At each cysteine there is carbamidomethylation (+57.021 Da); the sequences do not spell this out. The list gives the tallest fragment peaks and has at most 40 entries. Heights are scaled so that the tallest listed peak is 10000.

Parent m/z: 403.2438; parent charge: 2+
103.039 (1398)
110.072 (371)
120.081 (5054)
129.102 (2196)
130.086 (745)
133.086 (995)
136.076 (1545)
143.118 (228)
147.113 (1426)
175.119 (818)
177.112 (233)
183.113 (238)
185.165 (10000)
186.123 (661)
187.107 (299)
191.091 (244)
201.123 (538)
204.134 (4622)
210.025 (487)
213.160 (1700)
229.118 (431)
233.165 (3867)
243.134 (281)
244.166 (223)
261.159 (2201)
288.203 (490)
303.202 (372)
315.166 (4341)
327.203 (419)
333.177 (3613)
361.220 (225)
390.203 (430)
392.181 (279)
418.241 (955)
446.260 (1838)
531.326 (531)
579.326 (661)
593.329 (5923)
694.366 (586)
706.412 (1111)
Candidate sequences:
- VIFIEGK [99%]
Calculated monoisotopic mass: 804.4745 Da
Share of listed intensity explained: 80%
Bonds covered: 6 of 6
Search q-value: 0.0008
Precursor neutral mass: 804.473 Da
Order taken from the database: none
Annotation: 120.08 = immonium F; 129.10 = y1-18; 130.09 = y1-17; 147.11 = y1; 185.17 = a2; 186.12 = y2-18; 187.11 = y2-17; 204.13 = y2; 213.16 = b2; 233.17 = int IF-28; 243.13 = int IE; 261.16 = int IF; 315.17 = y3-18; 333.18 = y3; 390.20 = int FIE; 446.26 = y4; 593.33 = y5; 706.41 = y6

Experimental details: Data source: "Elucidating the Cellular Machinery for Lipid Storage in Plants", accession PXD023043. Species sampled: Nicotiana benthamiana. Conditions of this sample: material: leaf GFP affinity capture eluate; extract: GFP-Trap pull-down, in-gel trypsin digest. Proteins were digested with trypsin. The peptides were measured on Q Exactive.